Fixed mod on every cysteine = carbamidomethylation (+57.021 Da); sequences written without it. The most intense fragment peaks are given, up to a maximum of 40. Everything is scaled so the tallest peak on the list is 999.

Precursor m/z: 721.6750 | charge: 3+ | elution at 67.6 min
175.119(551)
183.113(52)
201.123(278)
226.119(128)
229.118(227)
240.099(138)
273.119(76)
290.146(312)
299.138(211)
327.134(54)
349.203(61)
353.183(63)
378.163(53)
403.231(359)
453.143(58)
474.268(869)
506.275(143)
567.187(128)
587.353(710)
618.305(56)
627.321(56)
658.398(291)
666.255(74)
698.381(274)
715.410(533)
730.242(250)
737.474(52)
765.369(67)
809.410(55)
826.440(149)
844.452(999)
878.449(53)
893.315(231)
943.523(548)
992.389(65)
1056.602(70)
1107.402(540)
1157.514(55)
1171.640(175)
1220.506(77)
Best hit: YYGGCEYVDIVEQLAIDR, probability 0.99
Monoisotopic mass: 2161.9990 Da; Mass error: +1.9 ppm; Bond coverage: 12 of 17; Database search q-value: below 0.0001; Precursor neutral mass: 2162.003 Da; Stretches of unproven order: G3-Y7
Identified fragments:
y1	175.119
internal-DI-28	201.123
internal-DI	229.118
y2-17	273.119
y2	290.146
a2	299.138
b2	327.134
y6-18^2	349.203
internal-YVD	378.163
y3	403.231
internal-CEY	453.143
y4	474.268
y5	587.353
y6-17	698.381
y6	715.410
y7-18	826.440
y7	844.452
b7	893.315
y8	943.523
b8	992.389
y9	1056.602
b9	1107.402
y10	1171.640

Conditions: For digestion, trypsin was used. The spectra come from Q Exactive HF, and fragmentation was by HCD.